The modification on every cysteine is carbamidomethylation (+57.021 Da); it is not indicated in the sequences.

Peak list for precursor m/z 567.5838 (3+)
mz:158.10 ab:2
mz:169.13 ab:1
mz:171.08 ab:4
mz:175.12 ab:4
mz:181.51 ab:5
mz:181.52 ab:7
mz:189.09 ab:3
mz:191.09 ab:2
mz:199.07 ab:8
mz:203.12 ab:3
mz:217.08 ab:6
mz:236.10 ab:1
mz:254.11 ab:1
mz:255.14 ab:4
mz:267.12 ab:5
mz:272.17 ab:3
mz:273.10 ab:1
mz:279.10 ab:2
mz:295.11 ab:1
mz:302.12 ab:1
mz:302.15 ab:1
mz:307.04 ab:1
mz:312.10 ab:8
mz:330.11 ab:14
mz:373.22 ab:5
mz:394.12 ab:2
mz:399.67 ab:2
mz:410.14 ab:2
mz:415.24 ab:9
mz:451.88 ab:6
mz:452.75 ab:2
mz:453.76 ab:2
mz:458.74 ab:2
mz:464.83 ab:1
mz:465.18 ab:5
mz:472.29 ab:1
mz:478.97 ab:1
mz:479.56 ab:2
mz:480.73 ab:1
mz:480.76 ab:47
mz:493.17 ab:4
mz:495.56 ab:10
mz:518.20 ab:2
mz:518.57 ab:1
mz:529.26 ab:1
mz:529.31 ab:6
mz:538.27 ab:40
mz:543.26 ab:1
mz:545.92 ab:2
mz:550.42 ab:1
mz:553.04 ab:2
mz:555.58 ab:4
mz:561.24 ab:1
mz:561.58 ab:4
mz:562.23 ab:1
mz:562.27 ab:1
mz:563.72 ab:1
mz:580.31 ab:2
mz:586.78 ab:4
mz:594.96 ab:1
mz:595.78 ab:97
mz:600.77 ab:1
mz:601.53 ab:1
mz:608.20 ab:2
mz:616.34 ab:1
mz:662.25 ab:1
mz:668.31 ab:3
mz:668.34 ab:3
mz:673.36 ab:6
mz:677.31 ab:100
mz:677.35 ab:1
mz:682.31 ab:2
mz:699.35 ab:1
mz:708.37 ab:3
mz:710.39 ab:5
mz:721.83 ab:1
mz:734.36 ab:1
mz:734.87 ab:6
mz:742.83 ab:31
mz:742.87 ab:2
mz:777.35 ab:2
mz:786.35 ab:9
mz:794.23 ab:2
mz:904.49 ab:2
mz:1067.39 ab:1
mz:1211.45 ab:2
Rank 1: ESMYDDMRGSGVTPR 99%
PTMs: none; Chemical formula: C68H109N21O26S2; Precursor error: +0.1 ppm; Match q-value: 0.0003; Protein match: Uncharacterized protein (CHLRE_02g085000v5, A0A2K3E0U1); Organism: Chlamydomonas reinhardtii; Precursor neutral mass: 1699.730 Da; Stretches of unproven order: none
Ions assigned:
175.12  y1
272.17  y2
373.22  y3
472.29  y4
529.31  y5
616.34  y6
673.36  y7
415.24  y8++
480.76  y9++
538.27  y10++
595.78  y11++
677.31  y12++
451.88  y12+++
742.83  y13++
495.56  y13+++
786.35  y14++
217.08  b2
255.14  y2-NH3
529.26  y10-H2O++
586.78  y11-H2O++
668.31  y12-H2O++
777.35  y14-H2O++
199.07  b2-H2O
330.11  b3-H2O
493.17  b4-H2O
608.20  b5-H2O
1067.39  b9-H2O
1211.45  b11-H2O
189.09  a2
561.58  prec-H2O+++
267.12  internal MY-CO
279.10  internal YD
295.11  internal MY
394.12  internal YDD
410.14  internal MYD
518.20  internal DDMR

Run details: The sample comes from Chlamydomonas reinhardtii. Experimental condition: strain: CC-4422 (dhc1b-3, mt+); genotype: dhc1b-3 temperature-sensitive dynein-2 heavy chain mutant; material: cilia; treatment: 34 °C for 10 hours, in situ DSSO cross-linking; medium: Tris-acetate-phosphate (TAP); extract: DSSO cross-linked peptides, size exclusion chromatography fraction; fraction: SEC B12. Protein cleavage by trypsin. Measurements were performed with Orbitrap Eclipse as the instrument.